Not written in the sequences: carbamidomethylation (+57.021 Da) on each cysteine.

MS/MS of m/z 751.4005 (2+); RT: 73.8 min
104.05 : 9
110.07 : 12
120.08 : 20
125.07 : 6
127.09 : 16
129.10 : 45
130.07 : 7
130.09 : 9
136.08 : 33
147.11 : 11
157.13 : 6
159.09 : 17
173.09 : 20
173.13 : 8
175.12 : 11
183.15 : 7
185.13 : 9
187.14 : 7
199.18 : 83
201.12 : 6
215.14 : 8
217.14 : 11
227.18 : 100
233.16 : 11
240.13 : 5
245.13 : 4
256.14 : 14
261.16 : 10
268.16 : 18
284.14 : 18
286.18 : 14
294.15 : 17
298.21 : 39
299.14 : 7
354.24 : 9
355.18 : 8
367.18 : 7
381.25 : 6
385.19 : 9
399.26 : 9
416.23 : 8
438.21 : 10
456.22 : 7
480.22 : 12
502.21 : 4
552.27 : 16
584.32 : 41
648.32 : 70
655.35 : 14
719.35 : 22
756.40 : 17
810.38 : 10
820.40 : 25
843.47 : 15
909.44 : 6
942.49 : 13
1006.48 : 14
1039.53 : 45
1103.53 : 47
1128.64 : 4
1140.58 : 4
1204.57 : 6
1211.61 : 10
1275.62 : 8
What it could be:
1) ILATPWTAPAWM(ox)K: firm
PTMs: oxidation on M12
Calculated mass: 1500.7799 Da
Error: +4.4 ppm
Matched intensity: 77%
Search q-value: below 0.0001
Precursor neutral mass: 1500.786 Da
Order not fixed by the main ion series: P9-A10
Explained peaks: [(104.05, "immonium M"), (129.10, "y1-18"), (130.09, "y1-17"), (147.11, "y1"), (157.13, "internal LA-28"), (159.09, "immonium W"), (173.09, "internal AT"), (185.13, "internal LA"), (199.18, "a2"), (227.18, "b2"), (240.13, "internal APA"), (256.14, "internal PW-28"), (268.16, "internal LAT-18"), (284.14, "internal PW"), (286.18, "internal LAT"), (294.15, "y2"), (298.21, "b3"), (355.18, "internal PAW"), (367.18, "internal TPW-18"), (381.25, "b4-18"), (385.19, "internal TPW"), (399.26, "b4"), (416.23, "y3-64"), (456.22, "internal ATPW"), (480.22, "y3"), (502.21, "internal PAWM(ox)"), (552.27, "y9^2+"), (584.32, "y5-64"), (648.32, "y5"), (655.35, "y6-64"), (719.35, "y6"), (756.40, "y7-64"), (820.40, "y7"), (1006.48, "y8"), (1039.53, "y9-64"), (1103.53, "y9"), (1140.58, "y10-64"), (1204.57, "y10"), (1211.61, "y11-64"), (1275.62, "y11")]

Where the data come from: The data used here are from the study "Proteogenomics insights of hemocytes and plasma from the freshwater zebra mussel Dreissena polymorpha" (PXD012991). Sample species: Dreissena polymorpha. The proteins had been digested by trypsin. Source instrument: Q Exactive.